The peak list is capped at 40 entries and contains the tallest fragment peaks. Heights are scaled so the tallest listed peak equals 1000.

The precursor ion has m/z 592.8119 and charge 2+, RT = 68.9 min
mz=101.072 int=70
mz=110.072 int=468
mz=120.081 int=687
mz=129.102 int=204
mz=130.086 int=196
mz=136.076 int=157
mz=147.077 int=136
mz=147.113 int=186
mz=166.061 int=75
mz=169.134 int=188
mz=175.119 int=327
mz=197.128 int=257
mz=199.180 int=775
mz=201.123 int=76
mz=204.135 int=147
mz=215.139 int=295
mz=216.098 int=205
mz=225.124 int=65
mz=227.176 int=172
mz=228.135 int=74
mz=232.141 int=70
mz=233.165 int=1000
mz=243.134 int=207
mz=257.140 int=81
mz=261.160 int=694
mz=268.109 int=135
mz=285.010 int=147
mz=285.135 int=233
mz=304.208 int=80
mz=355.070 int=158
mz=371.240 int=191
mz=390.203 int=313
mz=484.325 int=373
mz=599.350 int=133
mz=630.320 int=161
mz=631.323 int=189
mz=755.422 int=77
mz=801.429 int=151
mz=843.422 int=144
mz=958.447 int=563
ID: LIDEDDIPVR
Match confidence: very high, 99%
Modifications: none
Elemental formula: C51H85N13O19
Theoretical neutral mass: 1183.6085 Da
Error: +0.7 ppm
Bonds covered: 6 of 9
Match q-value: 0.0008
Precursor neutral mass: 1183.609 Da
Order taken from the database: E4-D5, P8-V9
Peak identities: 175.12: y1, 199.18: a2, 227.18: b2, 371.24: y3, 484.33: y4, 599.35: y5, 843.42: y7, 958.45: y8

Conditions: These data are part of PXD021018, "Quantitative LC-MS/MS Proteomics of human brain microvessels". Sample species: Homo sapiens. Sample conditions: material: brain microvessels; extract: tryptic peptides (FASP). Proteolysis was carried out with trypsin. MS instrument: Q Exactive HF | fragmentation: HCD.